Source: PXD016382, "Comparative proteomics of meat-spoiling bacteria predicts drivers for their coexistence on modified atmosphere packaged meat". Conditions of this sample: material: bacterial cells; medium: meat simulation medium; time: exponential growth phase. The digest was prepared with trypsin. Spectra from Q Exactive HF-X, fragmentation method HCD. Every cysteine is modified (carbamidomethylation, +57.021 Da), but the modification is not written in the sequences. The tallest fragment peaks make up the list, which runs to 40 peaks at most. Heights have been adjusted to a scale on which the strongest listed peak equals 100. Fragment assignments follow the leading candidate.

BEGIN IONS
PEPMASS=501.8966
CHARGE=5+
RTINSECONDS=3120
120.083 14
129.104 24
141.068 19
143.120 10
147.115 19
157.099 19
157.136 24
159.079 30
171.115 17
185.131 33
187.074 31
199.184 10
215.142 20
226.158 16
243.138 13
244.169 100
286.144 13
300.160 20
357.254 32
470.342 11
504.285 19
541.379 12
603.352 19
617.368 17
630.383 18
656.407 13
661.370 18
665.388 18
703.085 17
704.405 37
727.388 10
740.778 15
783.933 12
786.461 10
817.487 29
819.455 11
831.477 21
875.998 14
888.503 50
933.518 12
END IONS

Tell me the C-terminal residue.
Residue: lysine (K).

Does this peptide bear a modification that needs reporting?
No, there is none to report.

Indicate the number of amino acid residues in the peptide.
23 residues in total.

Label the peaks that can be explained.
y1 at 147.115 | y2 at 244.169 | y3 at 357.254 | y4 at 470.342 | y5 at 541.379 | y6 at 656.407 | y14^2+ at 786.461 | y16^3+ at 603.352 | y18^3+ at 665.388 | y19^3+ at 703.085 | y20^3+ at 740.778 | b2 at 157.099 | b3 at 286.144 | b16^2+ at 875.998 | y2-H2O at 226.158 | a2 at 129.104 | int(GEL) at 300.160

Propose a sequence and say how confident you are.
VGELLSVHVIPRPHTDVDAILPK - 0.99
Apparently also in the isolation window: LALSLTIDR [z=2] - b2 at 185.131 | y4 at 504.285 | y5 at 617.368 | y6 at 704.405 | y7 at 817.487